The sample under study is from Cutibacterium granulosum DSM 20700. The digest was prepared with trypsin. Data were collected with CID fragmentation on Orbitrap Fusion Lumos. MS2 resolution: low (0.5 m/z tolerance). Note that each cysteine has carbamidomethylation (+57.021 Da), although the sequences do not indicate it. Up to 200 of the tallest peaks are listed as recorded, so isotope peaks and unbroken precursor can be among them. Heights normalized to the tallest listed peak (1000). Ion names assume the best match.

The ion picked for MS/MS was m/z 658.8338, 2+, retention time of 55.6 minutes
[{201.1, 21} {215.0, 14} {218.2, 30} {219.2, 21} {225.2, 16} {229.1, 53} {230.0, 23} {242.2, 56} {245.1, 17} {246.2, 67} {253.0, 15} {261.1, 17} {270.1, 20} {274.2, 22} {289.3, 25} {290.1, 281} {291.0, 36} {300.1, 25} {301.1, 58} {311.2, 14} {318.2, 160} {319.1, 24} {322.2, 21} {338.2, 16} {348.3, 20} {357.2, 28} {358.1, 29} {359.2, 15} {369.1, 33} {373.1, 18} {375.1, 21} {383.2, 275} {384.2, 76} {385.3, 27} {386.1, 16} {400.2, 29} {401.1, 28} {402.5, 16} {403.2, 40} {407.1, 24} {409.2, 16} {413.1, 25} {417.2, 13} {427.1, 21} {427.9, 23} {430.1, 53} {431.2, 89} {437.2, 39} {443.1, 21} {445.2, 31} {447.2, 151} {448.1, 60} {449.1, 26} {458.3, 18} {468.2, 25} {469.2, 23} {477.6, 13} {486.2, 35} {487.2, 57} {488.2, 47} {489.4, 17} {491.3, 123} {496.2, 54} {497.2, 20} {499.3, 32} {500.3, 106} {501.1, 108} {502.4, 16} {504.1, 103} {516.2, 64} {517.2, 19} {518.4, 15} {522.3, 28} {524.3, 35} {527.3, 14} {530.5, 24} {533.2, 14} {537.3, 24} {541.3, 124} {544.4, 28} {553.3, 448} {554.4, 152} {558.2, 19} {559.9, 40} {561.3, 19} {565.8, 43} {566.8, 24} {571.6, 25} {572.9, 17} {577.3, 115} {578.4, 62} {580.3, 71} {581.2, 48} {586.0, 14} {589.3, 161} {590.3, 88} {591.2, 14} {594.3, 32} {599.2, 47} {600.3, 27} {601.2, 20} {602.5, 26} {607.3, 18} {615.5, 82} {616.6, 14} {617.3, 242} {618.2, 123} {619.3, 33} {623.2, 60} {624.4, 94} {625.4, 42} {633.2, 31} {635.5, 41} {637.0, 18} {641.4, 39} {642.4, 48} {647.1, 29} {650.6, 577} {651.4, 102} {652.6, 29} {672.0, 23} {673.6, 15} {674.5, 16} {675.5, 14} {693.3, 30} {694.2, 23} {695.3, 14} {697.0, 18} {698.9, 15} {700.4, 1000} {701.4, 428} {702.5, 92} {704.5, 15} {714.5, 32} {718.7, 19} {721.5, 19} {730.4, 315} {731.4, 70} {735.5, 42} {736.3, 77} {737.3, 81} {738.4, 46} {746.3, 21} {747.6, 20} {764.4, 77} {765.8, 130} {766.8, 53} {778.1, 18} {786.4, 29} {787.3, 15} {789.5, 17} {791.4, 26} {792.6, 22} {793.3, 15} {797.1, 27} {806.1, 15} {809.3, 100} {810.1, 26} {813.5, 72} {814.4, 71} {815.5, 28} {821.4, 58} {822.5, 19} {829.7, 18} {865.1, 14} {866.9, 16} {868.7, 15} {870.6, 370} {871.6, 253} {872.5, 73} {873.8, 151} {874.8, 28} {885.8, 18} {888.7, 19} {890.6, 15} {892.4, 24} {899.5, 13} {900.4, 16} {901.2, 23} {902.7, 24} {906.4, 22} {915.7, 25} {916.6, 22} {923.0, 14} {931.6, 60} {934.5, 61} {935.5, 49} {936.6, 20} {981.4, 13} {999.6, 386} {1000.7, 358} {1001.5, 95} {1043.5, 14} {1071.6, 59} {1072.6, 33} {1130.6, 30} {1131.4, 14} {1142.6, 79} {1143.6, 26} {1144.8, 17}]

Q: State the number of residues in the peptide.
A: 11 amino acid residues.

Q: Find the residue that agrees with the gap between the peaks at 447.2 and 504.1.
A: Subtraction gives 56.9, which matches the residue mass of glycine (G) (57.0).

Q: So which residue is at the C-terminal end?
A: Arginine (R).

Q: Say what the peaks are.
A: 246.2 -> y2 +AR, 383.2 -> y3 +H, 496.2 -> y4 +L, 553.3 -> y5 +G, 700.4 -> y6 +F, 813.5 -> y7 +I, 870.6 -> y8 +G, 999.6 -> y9 +E, 500.3 -> y9++, 1130.6 -> y10 +M, 318.2 -> b2 +WM, 447.2 -> b3 +E, 504.1 -> b4 +G, 617.3 -> b5 +I, 764.4 -> b6 +F, 821.4 -> b7 +G, 934.5 -> b8 +L, 1071.6 -> b9 +H, 1142.6 -> b10 +A, 491.3 -> y9-H2O++, 300.1 -> b2-H2O, 486.2 -> b4-H2O, 599.2 -> b5-H2O, 290.1 -> a2, 589.3 -> a5, 384.2 -> y3 iso1, 448.1 -> b3 iso1, 497.2 -> y4 iso1, 554.4 -> y5 iso1, 618.2 -> b5 iso1, 701.4 -> y6 iso1, 822.5 -> b7 iso1, 871.6 -> y8 iso1, 1072.6 -> b9 iso1, 1143.6 -> b10 iso1

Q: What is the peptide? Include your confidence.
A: WMEGIFGLHAR
Probability correct: 99%

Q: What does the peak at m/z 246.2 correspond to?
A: m/z 246.2 is labelled y2, which refers to the last 2 residues (AR), charge 1+.

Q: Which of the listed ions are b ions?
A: b2, b3, b4, b5, b6, b7, b8, b9 and b10.

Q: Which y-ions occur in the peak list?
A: y2, y3, y4, y5, y6, y7, y8, y9 and y10.

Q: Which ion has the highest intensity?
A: m/z: 700.4 | Ion: y6 | Description: the last 6 residues (FGLHAR), charge 1+